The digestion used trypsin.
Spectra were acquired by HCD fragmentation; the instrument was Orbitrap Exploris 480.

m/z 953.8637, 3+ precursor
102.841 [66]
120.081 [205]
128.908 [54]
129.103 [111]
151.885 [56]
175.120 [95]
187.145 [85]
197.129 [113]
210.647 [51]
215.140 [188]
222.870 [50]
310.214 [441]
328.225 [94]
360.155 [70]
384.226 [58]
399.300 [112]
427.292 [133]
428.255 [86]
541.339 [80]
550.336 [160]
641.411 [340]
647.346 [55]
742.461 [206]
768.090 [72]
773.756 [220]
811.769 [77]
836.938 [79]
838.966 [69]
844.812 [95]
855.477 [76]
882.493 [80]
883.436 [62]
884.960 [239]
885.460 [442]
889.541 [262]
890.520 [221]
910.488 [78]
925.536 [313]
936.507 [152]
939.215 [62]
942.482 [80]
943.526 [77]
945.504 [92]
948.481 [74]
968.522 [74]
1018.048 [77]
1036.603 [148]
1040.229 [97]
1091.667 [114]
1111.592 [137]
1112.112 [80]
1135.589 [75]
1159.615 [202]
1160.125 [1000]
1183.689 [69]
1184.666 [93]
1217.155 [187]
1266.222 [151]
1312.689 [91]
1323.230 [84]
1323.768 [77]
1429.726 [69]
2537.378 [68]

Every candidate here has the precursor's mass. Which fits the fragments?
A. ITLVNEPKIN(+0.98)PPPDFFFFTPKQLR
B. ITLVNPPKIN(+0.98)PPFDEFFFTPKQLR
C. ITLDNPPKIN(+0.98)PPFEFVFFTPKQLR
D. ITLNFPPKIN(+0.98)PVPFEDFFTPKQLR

ITLVNPPKIN(+0.98)PPFDEFFFTPKQLR, labeled B.

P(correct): 85%
Fragment ions:
- 120.081: imm F
- 175.120: y1
- 187.145: a2
- 197.129: b2-H2O
- 215.140: b2
- 310.214: b3-H2O
- 328.225: b3
- 360.155: int. PFD
- 399.300: a4
- 427.292: b4
- 428.255: int. TLVN
- 541.339: b5
- 641.411: y5
- 742.461: y6
- 838.966: b15²⁺
- 884.960: y14²⁺
- 885.460: y14²⁺ isotope
- 889.541: y7
- 942.482: y15²⁺
- 1036.603: y8
- 1091.667: b10
- 1111.592: y18²⁺
- 1160.125: y19²⁺
- 1183.689: y9
- 1217.155: y20²⁺
- 1312.689: y10
- 1323.230: y22²⁺